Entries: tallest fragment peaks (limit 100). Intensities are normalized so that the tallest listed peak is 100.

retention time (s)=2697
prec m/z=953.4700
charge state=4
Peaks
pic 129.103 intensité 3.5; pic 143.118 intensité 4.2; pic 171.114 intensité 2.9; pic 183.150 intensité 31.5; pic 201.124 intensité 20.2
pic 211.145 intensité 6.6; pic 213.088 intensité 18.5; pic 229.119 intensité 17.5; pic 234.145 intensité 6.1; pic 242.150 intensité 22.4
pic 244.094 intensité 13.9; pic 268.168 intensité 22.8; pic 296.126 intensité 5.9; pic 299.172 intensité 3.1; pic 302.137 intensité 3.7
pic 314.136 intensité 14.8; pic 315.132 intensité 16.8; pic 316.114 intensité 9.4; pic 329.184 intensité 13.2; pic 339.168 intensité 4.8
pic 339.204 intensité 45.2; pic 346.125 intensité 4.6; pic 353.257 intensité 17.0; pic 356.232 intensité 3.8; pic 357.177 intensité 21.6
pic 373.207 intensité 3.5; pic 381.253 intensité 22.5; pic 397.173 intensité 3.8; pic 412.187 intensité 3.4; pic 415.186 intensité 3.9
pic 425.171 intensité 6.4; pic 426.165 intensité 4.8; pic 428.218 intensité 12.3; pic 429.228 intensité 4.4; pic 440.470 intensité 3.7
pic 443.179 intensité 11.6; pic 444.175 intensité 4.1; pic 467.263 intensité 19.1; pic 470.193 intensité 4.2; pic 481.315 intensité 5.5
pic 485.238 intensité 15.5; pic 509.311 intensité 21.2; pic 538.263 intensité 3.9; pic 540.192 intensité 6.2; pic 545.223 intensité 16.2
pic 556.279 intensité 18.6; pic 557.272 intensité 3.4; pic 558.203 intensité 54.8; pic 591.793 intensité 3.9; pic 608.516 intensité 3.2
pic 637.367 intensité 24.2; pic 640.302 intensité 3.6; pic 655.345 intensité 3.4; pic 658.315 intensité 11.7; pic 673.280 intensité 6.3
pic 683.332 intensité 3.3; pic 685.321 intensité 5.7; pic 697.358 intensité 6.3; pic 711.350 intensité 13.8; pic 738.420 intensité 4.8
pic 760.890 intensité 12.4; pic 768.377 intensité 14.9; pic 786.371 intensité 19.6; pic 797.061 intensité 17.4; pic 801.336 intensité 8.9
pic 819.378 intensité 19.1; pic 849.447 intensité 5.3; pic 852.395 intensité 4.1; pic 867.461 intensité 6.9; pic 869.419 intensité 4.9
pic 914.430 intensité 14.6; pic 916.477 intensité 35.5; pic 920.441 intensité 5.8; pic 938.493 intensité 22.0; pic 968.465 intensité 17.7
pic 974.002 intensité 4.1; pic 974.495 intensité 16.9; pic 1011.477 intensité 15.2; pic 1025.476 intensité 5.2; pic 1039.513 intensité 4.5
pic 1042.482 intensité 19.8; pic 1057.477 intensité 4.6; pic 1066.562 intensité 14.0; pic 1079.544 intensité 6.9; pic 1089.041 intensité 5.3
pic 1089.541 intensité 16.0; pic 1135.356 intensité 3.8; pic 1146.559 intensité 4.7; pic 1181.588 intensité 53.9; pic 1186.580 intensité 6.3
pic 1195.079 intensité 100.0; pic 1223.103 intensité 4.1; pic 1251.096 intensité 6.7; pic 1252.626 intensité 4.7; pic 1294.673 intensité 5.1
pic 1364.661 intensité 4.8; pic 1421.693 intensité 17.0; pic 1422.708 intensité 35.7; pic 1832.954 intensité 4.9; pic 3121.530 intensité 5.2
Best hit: GLPIQQTEAGADLQPDTEDPTLVGPPLHTPETEESK (prob. 0.99)
Modified residues: none | Molecular formula: C164H260N42O62 | Calculated mass: 3809.8483 Da | Error: +0.7 ppm | Matched intensity: 56% | Bond coverage: 23 of 35
Assignments: 129.103 [y1-18]; 143.118 [a2]; 171.114 [b2]; 234.145 [y2]; 244.094 [internal GAD]; 268.168 [b3]; 296.126 [internal PDT-18]; 302.137 [internal TEA]; 314.136 [internal PDT]; 315.132 [internal AGAD]; 339.204 [internal PIQ]; 346.125 [internal DTE]; 353.257 [a4]; 357.177 [internal DLQ]; 381.253 [b4]; 428.218 [internal ADLQ]; 443.179 [internal PDTE]; 467.263 [internal PIQQ]; 481.315 [a5]; 509.311 [b5]; 637.367 [b6]; 697.358 [internal PIQQTE]; 711.350 [y13^2+]; 738.420 [b7]; 760.890 [y14^2+]; 797.061 [y22^3+]; 819.378 [y7]; 849.447 [b8-18]; 867.461 [b8]; 916.477 [y17^2+]; 920.441 [y8]; 938.493 [b9]; 974.002 [y18^2+]; 1057.477 [y9]; 1066.562 [b11]; 1089.041 [y20^2+]; 1146.559 [y21^2+]; 1181.588 [b12]; 1186.580 [y22-17^2+]; 1195.079 [y22^2+]; 1294.673 [b13]; 1364.661 [y12]; 1421.693 [y13]; 1422.708 [b14]

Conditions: Source species: Homo sapiens. Spectra were acquired by HCD fragmentation.